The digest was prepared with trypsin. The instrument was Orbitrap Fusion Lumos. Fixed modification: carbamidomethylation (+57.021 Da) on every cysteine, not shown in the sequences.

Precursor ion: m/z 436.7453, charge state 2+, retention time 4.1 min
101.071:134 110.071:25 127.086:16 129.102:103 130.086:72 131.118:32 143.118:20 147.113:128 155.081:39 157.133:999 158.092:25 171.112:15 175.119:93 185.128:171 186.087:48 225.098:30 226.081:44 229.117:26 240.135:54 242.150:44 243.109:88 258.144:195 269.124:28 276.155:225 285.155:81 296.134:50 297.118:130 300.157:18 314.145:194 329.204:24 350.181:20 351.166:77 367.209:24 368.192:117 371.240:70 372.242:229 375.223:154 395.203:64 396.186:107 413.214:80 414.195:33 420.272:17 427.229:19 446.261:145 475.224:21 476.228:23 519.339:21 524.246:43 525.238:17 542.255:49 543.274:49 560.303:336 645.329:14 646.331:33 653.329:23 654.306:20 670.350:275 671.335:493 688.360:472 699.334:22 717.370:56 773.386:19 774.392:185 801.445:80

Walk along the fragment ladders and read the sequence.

The precursor at m/z 436.7453, charge 2+, has a neutral mass of 871.476 Da.

From the C-terminus, the y series, with water plus one proton (19.018) as its origin:
y1 147.113: +128.095 = K
y2 276.155: +129.042 = E
y3 375.223: +99.068 = V
y4 446.261: +71.038 = A
y5 560.303: +114.042 = N
y6 688.360: +128.057 = Q
y7 801.445: +113.085 = L/I
Step from the last y ion to MH+: 71.04 = A

With a proton (1.007) as the starting point, the b ladder from the N-terminus reads:
b2 185.128: +184.121 = maybe A + L/I; order not shown
b4 427.229: +242.101 = maybe N + Q; order not shown

Peptide matched to the spectrum: ALQNAVEK, computed mass 871.476 Da. These steps cannot tell L from I.

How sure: near certain
Identified fragments: 157.133 [a2], 671.335 [y6-NH3], 688.360 [y6], 560.303 [y5], 670.350 [y6-H2O], 276.155 [y2], 258.144 [y2-H2O], 314.145 [int QNA], 185.128 [b2], 375.223 [y3], 446.261 [y4], 101.071 [Q immonium], 147.113 [y1], 129.102 [y1-H2O], 243.109 [int QN], 285.155 [int NAV], 413.214 [int QNAV], 801.445 [y7], 130.086 [y1-NH3], 543.274 [y5-NH3], 186.087 [int NA], 242.150 [int LQ], 414.195 [int NAVE], 229.117 [int VE], 158.092 [int NA-CO], 143.118 [int AV-CO], 427.229 [b4], 300.157 [int AVE], 171.112 [int AV]